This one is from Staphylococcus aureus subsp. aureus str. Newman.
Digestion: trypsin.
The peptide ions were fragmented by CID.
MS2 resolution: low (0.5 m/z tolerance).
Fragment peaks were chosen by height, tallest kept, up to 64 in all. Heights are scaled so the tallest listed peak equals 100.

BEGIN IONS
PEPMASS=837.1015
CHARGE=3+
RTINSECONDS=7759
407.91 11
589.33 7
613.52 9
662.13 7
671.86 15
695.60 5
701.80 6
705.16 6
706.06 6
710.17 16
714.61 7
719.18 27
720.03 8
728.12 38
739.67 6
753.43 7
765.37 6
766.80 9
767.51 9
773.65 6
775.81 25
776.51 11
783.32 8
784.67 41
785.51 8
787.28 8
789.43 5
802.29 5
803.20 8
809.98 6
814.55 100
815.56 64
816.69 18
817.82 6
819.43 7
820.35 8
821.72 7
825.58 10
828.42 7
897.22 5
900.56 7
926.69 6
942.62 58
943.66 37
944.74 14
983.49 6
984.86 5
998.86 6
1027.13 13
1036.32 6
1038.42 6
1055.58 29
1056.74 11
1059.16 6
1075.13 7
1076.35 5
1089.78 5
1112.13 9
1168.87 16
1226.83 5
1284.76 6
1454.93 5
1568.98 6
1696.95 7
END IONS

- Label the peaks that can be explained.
  y5 589.33
y7 +PQ 814.55
y7++ 407.91
y8 +Q 942.62
y10 +LL 1168.87
y11++ +G 613.52
b6 695.60
b8 +C(cam)Q 983.49
b11 +STL 1284.76
b13 +GL 1454.93
b13++ 728.12
b14++ +L 784.67
b16++ +QP 897.22
b13-H2O++ 719.18
b14-H2O++ or b14-NH3++ 775.81
y7 13C 815.56
y8 13C 943.66

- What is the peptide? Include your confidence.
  {"DIHESIC(cam)QSTLGLLQPQMGLLR": 0.99}

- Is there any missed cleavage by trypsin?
  Zero missed sites.

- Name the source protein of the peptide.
  Dynamin N-terminal domain-containing protein (NWMN_1351, A0A0H3KGG7), residues 1068 to 1089.